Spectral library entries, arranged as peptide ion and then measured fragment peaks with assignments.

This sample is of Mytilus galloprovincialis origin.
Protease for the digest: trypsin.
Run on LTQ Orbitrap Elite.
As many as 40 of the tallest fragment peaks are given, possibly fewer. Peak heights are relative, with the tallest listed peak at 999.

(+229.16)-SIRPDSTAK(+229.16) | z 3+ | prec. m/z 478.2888
- 110.071 [80]
- 112.087 [43] imm. R-NH3
- 115.086 [29]
- 136.076 [33]
- 159.092 [36]
- 175.119 [69]
- 188.160 [32]
- 213.087 [28]
- 230.170 [313] whole tag
- 248.181 [25]
- 253.242 [632]
- 255.249 [49]
- 257.255 [730]
- 259.263 [47]
- 259.274 [999]
- 317.202 [76] b1
- 376.276 [177] y1
- 399.737 [37] b5++
- 430.285 [82] b2
- 447.313 [196] y2
- 541.367 [31]
- 544.366 [31]
- 548.360 [83] y3
- 569.361 [244] b3-NH3
- 635.392 [193] y4
- 641.339 [43]
- 750.424 [46] y5
- 781.438 [80] b5-NH3
- 796.452 [73]
- 798.460 [126] b5
- 847.473 [134] y6
- 1075.593 [26]
- 1100.569 [29]
- 1116.595 [88]
- 1118.601 [185]
- 1120.592 [86]
- 1122.616 [40]
- 1124.608 [27]
- 1275.724 [78]
- 1277.731 [27]
Conf.: 99%

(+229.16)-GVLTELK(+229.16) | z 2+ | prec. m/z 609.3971
- 102.055 [46] imm. E
- 110.071 [117]
- 120.081 [41]
- 175.119 [64]
- 188.160 [39]
- 230.170 [338] whole tag
- 253.241 [537]
- 257.255 [634]
- 261.268 [999]
- 287.191 [125] b1
- 358.265 [182] a2
- 376.275 [172] y1
- 386.259 [257] b2
- 471.350 [38] a3
- 489.359 [130] y2
- 499.344 [160] b3
- 524.263 [37]
- 544.310 [94]
- 600.392 [168] b4
- 615.345 [67]
- 618.401 [114] y3
- 625.315 [50]
- 701.437 [85] y4-H2O
- 719.449 [185] y4
- 728.433 [47]
- 729.432 [305] b5
- 758.411 [36]
- 773.383 [79]
- 814.522 [54] y5-H2O
- 815.461 [57]
- 832.534 [139] y5
- 842.519 [82] b6
- 873.443 [63]
- 931.600 [69] y6
- 988.633 [92]
- 1043.645 [44]
- 1059.658 [263]
- 1060.660 [857]
- 1062.668 [403]
- 1117.518 [83]
Conf.: 99%

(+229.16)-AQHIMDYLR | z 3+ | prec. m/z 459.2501
- 110.071 [932] imm. H
- 116.071 [40]
- 120.080 [68]
- 136.076 [131] imm. Y
- 158.092 [61] y1-NH3
- 175.118 [258] y1
- 230.170 [300] whole tag
- 247.074 [88] int MD
- 253.241 [105]
- 257.255 [152]
- 259.275 [179]
- 261.268 [221]
- 271.176 [65] y2-NH3
- 273.211 [43] a1
- 288.202 [48] y2
- 301.207 [316] b1
- 318.232 [79]
- 335.009 [58]
- 376.274 [70]
- 401.269 [142] a2
- 410.137 [87] int MDY
- 429.266 [999] b2
- 451.266 [278] y3
- 464.435 [51]
- 538.330 [86] a3
- 563.355 [66]
- 566.289 [158] y4
- 566.326 [217] b3
- 601.454 [44]
- 640.582 [48]
- 654.490 [47]
- 697.333 [641] y5
- 712.697 [48]
- 810.411 [114] y6
- 810.609 [50]
- 850.803 [50]
- 981.238 [63]
- 1013.123 [62]
- 1060.207 [58]
- 1272.579 [69]
Conf.: 99%

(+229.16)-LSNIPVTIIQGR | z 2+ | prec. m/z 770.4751
- 110.071 [36]
- 120.081 [35]
- 169.134 [33]
- 175.119 [97] y1
- 188.159 [32]
- 230.170 [441] whole tag
- 232.141 [30] y2
- 248.181 [56]
- 253.242 [328]
- 255.261 [367]
- 261.269 [399]
- 280.166 [54] int PVT-H2O
- 298.176 [97] int PVT
- 315.259 [129] a1
- 343.172 [33] y3-NH3
- 343.254 [135] b1
- 411.261 [63] int IPVT
- 430.286 [93] b2
- 516.335 [89] a3
- 524.342 [52] int PVTII
- 526.317 [35] b3-H2O
- 544.329 [379] b3
- 629.418 [176] a4
- 657.413 [428] b4
- 687.414 [50] y6
- 853.532 [69] b6
- 866.508 [66] y8-NH3
- 883.536 [573] y8
- 936.568 [56] b7-H2O
- 954.580 [121] b7
- 996.618 [98] y9
- 1067.659 [64] b8
- 1110.664 [95] y10
- 1197.695 [332] y11
- 1310.786 [130]
- 1364.794 [97]
- 1381.817 [133]
- 1382.816 [999]
- 1384.821 [211]
- 1539.938 [87] p
Conf.: 99%

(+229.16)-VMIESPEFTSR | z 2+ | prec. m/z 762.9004
- 120.081 [77] imm. F
- 158.093 [41] y1-NH3
- 175.119 [95] y1
- 227.103 [87] int PE
- 230.171 [447] whole tag
- 245.124 [35] y2-NH3
- 253.242 [317]
- 257.256 [315]
- 259.263 [38]
- 259.275 [533]
- 262.151 [39] y2
- 301.244 [165] a1
- 329.239 [231] b1
- 346.174 [35] y3-NH3
- 374.172 [41] int MIE
- 460.279 [168] b2
- 489.361 [31]
- 510.268 [73] y4
- 545.371 [46] a3
- 573.365 [93] b3
- 674.413 [37] a4
- 702.406 [184] b4
- 719.334 [59] y6-NH3
- 736.364 [81] y6
- 771.427 [50] b5-H2O
- 789.439 [225] b5
- 823.395 [173] y7
- 952.438 [144] y8
- 987.537 [56] a7
- 1015.538 [125] b7
- 1034.501 [49]
- 1065.523 [148] y9
- 1196.560 [400] y10
- 1295.629 [100]
- 1349.654 [94]
- 1352.648 [49]
- 1366.664 [184]
- 1367.671 [999]
- 1369.675 [178]
- 1524.796 [104] p
Conf.: 99%